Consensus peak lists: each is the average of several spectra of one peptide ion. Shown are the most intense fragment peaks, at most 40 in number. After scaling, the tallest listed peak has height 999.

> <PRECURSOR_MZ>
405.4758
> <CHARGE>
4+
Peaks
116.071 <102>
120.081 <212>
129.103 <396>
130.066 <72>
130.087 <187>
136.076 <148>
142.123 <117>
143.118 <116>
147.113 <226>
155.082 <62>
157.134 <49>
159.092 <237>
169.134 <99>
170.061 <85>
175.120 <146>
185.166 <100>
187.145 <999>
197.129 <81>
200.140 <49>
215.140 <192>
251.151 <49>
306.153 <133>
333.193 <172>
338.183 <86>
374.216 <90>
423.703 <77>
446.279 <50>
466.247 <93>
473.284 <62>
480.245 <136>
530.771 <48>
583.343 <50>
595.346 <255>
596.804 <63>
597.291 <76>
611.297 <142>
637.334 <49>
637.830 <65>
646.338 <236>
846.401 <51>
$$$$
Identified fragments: 147.113 y1 +K; 333.193 y2 +W; 446.279 y3 +L; 583.343 y4 +H; 596.804 y9(2+); 646.338 y10(2+) +V; 215.140 b2 +IT; 129.103 y1-18; 130.087 y1-17; 637.334 y10-18(2+); 637.830 y10-17(2+); 197.129 b2-18; 187.145 a2; 251.151 internal-HL; 338.183 internal-SHL; 159.092 immonium W
Best match: ITLVDRNHSHLWK, probability 0.99
Modifications: none; Elemental formula: C73H115N23O19; Bonds covered: 7 of 12; Residues whose order the peaks leave open: I1-T2, D5-S9

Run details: Organism: Escherichia coli. The method of fragmentation was HCD.